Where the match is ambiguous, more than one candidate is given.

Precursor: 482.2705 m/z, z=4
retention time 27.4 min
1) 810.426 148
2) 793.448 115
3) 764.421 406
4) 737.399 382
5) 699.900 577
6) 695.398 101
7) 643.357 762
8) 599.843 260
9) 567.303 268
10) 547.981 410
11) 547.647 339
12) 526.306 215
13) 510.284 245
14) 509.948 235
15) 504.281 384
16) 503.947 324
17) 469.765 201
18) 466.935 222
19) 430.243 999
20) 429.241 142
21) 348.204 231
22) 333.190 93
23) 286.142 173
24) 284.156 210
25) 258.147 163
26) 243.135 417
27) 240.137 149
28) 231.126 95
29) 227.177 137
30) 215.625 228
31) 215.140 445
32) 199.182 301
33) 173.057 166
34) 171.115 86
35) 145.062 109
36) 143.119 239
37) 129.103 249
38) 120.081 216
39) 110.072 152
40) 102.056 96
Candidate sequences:
#1 N(deam)GLLELSFLKDKHPSAR (prob. 95%)
PTMs: deamidation on N1
Elemental formula: C86H140N24O26
Error: +8.2 ppm
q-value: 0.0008
Residues the ladder does not order: N1-G2, S15-R17
Fragment ions: y4 at 430.243, y11²⁺ at 643.357, y12²⁺ at 699.900, int LE-CO at 215.140, int LE at 243.135, y14³⁺ M+1 at 547.981, y13²⁺ at 764.421, int FLKD at 504.281, y14³⁺ at 547.647, int LL-CO at 199.182, y5 at 567.303, y10²⁺ at 599.843, y13³⁺ M+1 at 510.284, int GL-CO at 143.119, y13³⁺ at 509.948, y6²⁺ at 348.204, y4²⁺ at 215.625, y12³⁺ at 466.935, imm. F at 120.081, y9²⁺ at 526.306, y5²⁺ at 284.156, y8²⁺ at 469.765, b3 at 286.142, b2 at 173.057, a3 at 258.147, imm. H at 110.072, y7 at 810.426, y11³⁺ at 429.241, int LL at 227.177, a2 at 145.062, y6 at 695.398, imm. E at 102.056, y3 at 333.190, int GL at 171.115

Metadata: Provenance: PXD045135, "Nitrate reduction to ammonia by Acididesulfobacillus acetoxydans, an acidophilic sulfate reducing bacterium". The sample comes from Acididesulfobacillus acetoxydans. Sample conditions: strain: DSM 29876; material: cells; medium: anoxic basal medium with glycerol and yeast extract; time: mid-exponential phase; treatment: nitrate as electron acceptor (20 mM nitrate). For digestion, trypsin was used. Fragmentation: HCD; instrument: Orbitrap Exploris 480.